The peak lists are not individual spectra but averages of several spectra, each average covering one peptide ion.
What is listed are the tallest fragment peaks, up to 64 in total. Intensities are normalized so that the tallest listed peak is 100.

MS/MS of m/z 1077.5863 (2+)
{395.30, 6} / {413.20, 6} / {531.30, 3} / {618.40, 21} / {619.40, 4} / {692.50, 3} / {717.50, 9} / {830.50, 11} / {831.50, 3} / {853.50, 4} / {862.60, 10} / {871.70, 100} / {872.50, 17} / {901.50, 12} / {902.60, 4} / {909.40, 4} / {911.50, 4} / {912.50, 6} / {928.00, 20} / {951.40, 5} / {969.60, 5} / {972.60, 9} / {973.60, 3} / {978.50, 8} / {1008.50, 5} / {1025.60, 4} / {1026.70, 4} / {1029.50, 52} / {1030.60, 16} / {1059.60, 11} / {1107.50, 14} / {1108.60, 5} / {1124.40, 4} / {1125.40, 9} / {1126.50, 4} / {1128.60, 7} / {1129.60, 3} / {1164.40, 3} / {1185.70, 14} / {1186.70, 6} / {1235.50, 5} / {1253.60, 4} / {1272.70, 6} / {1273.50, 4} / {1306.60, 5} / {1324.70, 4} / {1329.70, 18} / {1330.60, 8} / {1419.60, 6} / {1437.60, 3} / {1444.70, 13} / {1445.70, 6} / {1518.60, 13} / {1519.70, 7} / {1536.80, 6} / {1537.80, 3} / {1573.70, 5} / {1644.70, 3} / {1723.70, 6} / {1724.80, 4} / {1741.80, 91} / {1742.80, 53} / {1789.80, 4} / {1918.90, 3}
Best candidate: VVTIPAEDGSGVGAALVSALEAK 99%
Modifications: none
Chemical formula: C94H160N24O33
Calculated mass: 2153.1580 Da
Matched intensity: 90%
Species: Schizosaccharomyces pombe
Order not shown by the fragments: A19-K23
Annotation: b4-H2O 395.30, b4 413.20, y5 531.30, y6 618.40, y6 M+1 619.40, b7-H2O 692.50, y7 717.50, y8 830.50, y8 M+1 831.50, y19-H2O 2+ 862.60, y19 2+ 871.70, y9 901.50, y9 M+1 902.60, y20 2+ 928.00, b10-H2O 951.40, y10 972.60, y10 M+1 973.60, y21 2+ 978.50, b11-H2O 1008.50, b11 1026.70, y11 1029.50, y11 M+1 1030.60, b12-H2O 1107.50, b12-H2O M+1 1108.60, b12 1125.40, b12 M+1 1126.50, y12 1128.60, y12 M+1 1129.60, y13 1185.70, y13 M+1 1186.70, b14-H2O 1235.50, b14 1253.60, y14 1272.70, y14 M+1 1273.50, b15-H2O 1306.60, b15 1324.70, y15 1329.70, y15 M+1 1330.60, b16-H2O 1419.60, b16 1437.60, y16 1444.70, y16 M+1 1445.70, b17-H2O 1518.60, b17-H2O M+1 1519.70, b17 1536.80, b17 M+1 1537.80, y17 1573.70, y18 1644.70, y19 1741.80, y19 M+1 1742.80, b20-H2O 1789.80, b21-H2O 1918.90

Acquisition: The sample is from Schizosaccharomyces pombe. The fragmentation method was CID. The fragment scans are low resolution (about ±0.5 m/z).